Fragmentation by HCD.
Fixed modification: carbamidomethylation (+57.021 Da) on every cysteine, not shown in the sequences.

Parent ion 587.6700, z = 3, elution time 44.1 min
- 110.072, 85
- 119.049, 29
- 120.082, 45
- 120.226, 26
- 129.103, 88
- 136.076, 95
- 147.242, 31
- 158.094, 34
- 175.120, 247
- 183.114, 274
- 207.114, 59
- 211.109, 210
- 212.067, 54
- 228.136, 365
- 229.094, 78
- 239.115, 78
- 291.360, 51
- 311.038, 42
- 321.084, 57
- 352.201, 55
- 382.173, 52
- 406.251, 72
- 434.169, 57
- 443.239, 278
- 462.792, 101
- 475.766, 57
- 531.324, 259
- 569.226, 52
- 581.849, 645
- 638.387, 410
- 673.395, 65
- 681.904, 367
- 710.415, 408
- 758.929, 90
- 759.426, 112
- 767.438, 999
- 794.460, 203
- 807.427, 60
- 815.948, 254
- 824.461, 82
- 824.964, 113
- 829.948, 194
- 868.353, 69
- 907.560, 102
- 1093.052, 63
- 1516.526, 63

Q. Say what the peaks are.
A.
m/z 175.120: y1 +R
m/z 443.239: y4 +PNG
m/z 406.251: y7^2 +VIR
m/z 462.792: y8^2 +L
m/z 531.324: y9^2 +H
m/z 581.849: y10^2 +T
m/z 638.387: y11^2 +I
m/z 681.904: y12^2 +S
m/z 710.415: y13^2 +G
m/z 767.438: y14^2 +N
m/z 824.461: y15^2 +N
m/z 228.136: b2 +LN
m/z 158.094: y1-NH3
m/z 794.460: y7-NH3
m/z 907.560: y8-NH3
m/z 673.395: y12-NH3^2
m/z 758.929: y14-NH3^2
m/z 815.948: y15-NH3^2
m/z 211.109: b2-NH3
m/z 382.173: b4-NH3
m/z 229.094: int NN
m/z 239.115: int TH
m/z 352.201: int ITH
m/z 110.072: immonium H
m/z 759.426: y14-NH3^2 M+1
m/z 824.964: y15^2 M+1

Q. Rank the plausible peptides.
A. LNNGSITHLVIRPNGR
Match confidence: 0.99

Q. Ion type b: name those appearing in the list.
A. b2.

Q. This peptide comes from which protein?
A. Serine/threonine-protein phosphatase PGAM5, mitochondrial (PGAM5, Q96HS1), residues 254 to 269.